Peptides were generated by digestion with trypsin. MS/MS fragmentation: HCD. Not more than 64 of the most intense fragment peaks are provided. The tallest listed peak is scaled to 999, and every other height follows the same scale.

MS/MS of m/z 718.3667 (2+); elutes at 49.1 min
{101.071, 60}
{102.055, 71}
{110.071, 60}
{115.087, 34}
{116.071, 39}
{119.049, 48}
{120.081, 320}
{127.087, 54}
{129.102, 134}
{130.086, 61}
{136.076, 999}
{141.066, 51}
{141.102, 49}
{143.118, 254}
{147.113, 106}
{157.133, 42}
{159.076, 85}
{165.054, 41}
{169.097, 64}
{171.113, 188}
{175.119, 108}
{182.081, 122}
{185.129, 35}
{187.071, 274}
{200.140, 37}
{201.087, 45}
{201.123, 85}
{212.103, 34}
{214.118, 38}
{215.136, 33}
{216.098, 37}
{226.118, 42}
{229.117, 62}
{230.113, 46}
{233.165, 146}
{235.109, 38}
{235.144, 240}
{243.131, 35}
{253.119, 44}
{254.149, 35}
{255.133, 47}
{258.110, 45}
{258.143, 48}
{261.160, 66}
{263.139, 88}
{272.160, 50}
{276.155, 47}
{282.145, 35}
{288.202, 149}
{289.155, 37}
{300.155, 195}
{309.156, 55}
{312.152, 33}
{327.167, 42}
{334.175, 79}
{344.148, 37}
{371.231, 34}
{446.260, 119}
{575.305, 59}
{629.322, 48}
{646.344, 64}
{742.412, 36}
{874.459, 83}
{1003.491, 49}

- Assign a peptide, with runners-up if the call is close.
  1) AVYVEDIAEGLEK (99%)

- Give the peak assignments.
  102.06  Imm-E
129.10  y1-H2O+
130.09  y1-NH3+
136.08  Imm-Y
143.12  a2+
147.11  y1+
171.11  b2+
258.11  int(AEG)
258.14  y2-H2O+
276.16  y2+
300.16  int(DIA)
334.18  b3+
371.23  y3-H2O+
446.26  y4+
575.31  y5+
646.34  y6+
874.46  y8+
1003.49  y9+